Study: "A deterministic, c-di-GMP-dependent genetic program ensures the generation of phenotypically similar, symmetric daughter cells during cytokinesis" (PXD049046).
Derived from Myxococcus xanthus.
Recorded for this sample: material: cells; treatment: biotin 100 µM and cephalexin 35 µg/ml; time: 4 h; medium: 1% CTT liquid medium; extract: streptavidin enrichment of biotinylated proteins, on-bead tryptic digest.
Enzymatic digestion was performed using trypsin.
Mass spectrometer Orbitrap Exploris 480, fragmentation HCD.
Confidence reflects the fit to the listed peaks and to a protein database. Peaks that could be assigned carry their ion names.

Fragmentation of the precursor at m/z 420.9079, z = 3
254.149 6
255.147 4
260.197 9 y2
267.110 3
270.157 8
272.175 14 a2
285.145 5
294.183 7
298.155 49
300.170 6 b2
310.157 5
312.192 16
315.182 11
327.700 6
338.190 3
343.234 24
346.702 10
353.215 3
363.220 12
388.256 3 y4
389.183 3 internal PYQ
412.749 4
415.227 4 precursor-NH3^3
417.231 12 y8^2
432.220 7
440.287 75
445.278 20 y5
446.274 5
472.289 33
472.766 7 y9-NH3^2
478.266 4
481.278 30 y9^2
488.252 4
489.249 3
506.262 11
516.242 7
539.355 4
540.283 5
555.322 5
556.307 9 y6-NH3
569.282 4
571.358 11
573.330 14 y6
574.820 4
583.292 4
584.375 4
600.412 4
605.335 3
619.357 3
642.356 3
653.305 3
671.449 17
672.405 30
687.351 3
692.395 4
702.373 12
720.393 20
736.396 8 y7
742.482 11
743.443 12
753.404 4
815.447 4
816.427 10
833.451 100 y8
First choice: LWKPYQGGALK
Confidence in the match: 0.99
Modified residues: none; Matched intensity: 32%; Cleavages seen: 7 of 10; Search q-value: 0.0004; Taxon: Myxococcus xanthus; Precursor neutral mass: 1259.702 Da; Residues the ladder does not order: L1-W2, G8-A9, L10-K11